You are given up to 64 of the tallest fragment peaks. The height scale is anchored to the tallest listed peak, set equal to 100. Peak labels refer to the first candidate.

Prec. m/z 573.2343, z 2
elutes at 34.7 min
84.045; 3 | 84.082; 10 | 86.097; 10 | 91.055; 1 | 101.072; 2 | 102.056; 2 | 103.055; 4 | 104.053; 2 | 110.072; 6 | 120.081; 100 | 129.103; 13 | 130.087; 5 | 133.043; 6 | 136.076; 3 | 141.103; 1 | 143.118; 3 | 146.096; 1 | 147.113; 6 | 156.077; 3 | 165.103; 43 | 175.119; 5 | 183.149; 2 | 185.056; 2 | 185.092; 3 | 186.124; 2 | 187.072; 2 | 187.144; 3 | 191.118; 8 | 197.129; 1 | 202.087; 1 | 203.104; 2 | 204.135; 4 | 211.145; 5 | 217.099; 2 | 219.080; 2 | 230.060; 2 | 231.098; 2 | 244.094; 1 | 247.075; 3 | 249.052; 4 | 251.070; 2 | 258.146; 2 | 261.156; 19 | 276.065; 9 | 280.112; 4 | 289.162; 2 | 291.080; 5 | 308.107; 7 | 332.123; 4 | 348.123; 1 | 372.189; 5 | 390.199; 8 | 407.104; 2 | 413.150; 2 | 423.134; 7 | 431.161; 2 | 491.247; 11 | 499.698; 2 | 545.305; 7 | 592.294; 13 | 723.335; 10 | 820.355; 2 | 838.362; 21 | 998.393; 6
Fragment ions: 84.045 imm E-H2O, 84.082 imm K-NH3, 102.056 imm E, 104.053 imm M, 120.081 imm F, 129.103 y1-H2O, 130.087 y1-NH3, 133.043 imm C(cam), 147.113 y1, 185.092 internal TT-H2O, 186.124 y2-H2O, 187.072 internal EG, 203.104 internal TT, 204.135 y2, 219.080 internal DM-CO, 231.098 internal TE, 244.094 internal EGG, 247.075 internal DM, 261.156 y3, 276.065 internal C[+57.0215]D, 280.112 a2, 308.107 b2, 348.123 internal DMT, 372.189 y4-H2O, 390.199 y4, 407.104 internal C[+57.0215]DM, 423.134 b3, 491.247 y5, 499.698 y9++, 592.294 y6, 723.335 y7, 820.355 y8-H2O, 838.362 y8, 998.393 y9
Ranking:
  FC[+57.0215]DMTTEGGK (almost certain, 99%)
Modified residues: carbamidomethylation on C2
Elemental formula: C46H72N12O18S2
Mass error: +1.0 ppm
Explained intensity: 68%
Bond coverage: 9 of 9
Protein: Microfibril-associated glycoprotein 4 (MFAP4, P55083)
Protein's organism: Homo sapiens
Neutral mass: 1144.454 Da
Order taken from the database: none

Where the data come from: In terms of species, the sample is from Homo sapiens. The data were collected using HCD fragmentation.